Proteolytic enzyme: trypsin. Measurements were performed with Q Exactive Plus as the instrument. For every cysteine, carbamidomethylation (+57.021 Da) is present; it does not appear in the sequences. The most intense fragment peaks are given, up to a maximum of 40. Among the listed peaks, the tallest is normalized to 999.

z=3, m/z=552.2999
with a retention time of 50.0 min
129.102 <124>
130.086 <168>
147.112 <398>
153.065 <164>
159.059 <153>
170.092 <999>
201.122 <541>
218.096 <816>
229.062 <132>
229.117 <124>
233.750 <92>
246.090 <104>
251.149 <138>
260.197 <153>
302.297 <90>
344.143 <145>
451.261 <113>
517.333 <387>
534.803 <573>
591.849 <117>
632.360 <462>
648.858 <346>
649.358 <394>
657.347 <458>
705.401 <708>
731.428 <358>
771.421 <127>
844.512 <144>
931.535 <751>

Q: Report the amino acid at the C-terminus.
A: That is lysine (K).

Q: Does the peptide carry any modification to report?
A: Nope.

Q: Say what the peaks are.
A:
ion	m/z
y1	147.112
y2	260.197
y5	517.333
y6	632.360
y7	731.428
y8	844.512
y9	931.535
y10++	534.803
y12++	648.858
y13++	705.401
b2	246.090
y1-H2O	129.102
y1-NH3	130.086
b2-NH3	229.062
a2	218.096
int. SL	201.122
int. LD	229.117
int. IH	251.149
y12++ isotope	649.358

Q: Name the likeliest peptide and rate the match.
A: NMLDIHSLVDGSLIK [0.99]

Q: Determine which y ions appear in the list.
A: y1, y2, y5, y6, y7, y8, y9, y10, y12 and y13.

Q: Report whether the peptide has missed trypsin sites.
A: No site was missed.

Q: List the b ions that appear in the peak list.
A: b2.

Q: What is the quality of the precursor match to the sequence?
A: The expected m/z is 552.2993, making the error +1.1 ppm.